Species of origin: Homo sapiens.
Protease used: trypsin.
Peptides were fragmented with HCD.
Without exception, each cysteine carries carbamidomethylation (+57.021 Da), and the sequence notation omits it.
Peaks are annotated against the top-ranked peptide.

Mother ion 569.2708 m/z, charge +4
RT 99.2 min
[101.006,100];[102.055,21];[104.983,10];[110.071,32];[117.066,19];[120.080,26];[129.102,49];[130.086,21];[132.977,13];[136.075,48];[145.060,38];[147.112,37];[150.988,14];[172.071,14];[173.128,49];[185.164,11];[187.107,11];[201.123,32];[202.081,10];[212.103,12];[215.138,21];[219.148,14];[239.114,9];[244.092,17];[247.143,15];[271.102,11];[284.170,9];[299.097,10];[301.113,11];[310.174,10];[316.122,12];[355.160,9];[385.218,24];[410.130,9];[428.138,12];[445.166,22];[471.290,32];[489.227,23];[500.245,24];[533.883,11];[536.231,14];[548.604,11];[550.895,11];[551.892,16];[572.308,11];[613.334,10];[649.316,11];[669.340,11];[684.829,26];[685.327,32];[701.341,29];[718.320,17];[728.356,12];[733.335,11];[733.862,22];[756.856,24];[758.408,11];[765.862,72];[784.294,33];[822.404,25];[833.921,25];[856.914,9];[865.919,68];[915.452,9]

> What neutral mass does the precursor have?
Using (m/z − 1.00728) × 4, the mass is 2273.054 Da.

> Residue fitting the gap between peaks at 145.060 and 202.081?
Here the gap is 57.021, a match for glycine (G) with its residue mass of 57.021.

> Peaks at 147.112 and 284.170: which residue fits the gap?
Observed 137.058, residue mass 137.059, matched to histidine (H).

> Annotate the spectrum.
102.055 imm E
110.071 imm H
117.066 a2
129.102 y1-H2O
130.086 y1-NH3
145.060 b2
147.112 y1
202.081 b3
284.170 y2
299.097 b4-NH3
301.113 int GNE
316.122 b4
385.218 y3
428.138 b5-NH3
445.166 b5
500.245 y4
548.604 y14^3
669.340 y12-CH4SO^2
701.341 y12^2
728.356 y6
733.862 y13-CH4SO^2
756.856 y13-H2O^2
765.862 y13^2
822.404 y14^2
833.921 y15-CH4SO^2
856.914 y15-H2O^2
865.919 y15^2
915.452 y16^2

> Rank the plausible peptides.
#1 SGGNEVSIEERLGAM[+15.9949]DIDTHK 99%

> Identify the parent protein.
WD repeat-containing protein 43 (WDR43, Q15061), residues 431 to 451.

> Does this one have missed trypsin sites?
Number missed: 1, directly after R11.